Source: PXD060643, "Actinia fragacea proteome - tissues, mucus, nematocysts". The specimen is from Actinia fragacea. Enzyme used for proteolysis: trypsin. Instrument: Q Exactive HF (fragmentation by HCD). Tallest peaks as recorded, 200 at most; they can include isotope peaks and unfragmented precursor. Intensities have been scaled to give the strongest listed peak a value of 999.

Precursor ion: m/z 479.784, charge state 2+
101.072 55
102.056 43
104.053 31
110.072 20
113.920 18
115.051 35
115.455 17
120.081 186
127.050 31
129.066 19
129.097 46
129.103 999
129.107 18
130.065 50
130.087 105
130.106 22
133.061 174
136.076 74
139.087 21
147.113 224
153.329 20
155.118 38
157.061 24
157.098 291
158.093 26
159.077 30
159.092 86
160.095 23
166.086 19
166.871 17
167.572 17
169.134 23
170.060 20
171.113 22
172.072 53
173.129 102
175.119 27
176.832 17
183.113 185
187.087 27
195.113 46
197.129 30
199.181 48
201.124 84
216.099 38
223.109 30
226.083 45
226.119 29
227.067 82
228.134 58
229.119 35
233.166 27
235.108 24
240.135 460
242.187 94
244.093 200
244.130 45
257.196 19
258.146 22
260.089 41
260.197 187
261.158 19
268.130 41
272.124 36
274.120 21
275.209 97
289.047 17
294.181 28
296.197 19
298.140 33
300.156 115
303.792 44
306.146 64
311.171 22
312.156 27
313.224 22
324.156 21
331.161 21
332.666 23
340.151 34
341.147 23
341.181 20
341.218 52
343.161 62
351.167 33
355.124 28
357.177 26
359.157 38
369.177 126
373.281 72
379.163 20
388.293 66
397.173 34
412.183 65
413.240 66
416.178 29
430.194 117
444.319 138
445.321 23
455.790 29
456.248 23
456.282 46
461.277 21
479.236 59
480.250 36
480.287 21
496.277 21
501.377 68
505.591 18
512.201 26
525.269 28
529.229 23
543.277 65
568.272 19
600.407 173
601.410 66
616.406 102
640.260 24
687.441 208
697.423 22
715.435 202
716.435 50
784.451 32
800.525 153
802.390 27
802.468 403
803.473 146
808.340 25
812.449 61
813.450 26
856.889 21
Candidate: (carb)-LSDGVAILK (0.80); or anything else (0.20)
Peak identities: a(1) (129.103), y(1)-NH3 (130.087), y(1) (147.113), b(1) (157.098), b(2)-H2O (226.119), int(GVA) (228.134), y(2)-H2O (242.187), b(2) (244.130), int(SDG) (260.089), y(2) (260.197), int(DGV) (272.124), a(3) (331.161), b(3)-H2O (341.147), int(GVAI) (341.218), int(DGVA) (343.161), b(3) (359.157), y(3) (373.281), b(4) (416.178), y(4) (444.319), y(4) 13C (445.321), b(6)-H2O (568.272), y(6) (600.407), y(6) 13C (601.410), y(7)-H2O (697.423), y(7) (715.435), y(7) 13C (716.435), y(8)-H2O (784.451), y(8) (802.468), y(8) 13C (803.473), b(8) (812.449), b(8) 13C (813.450)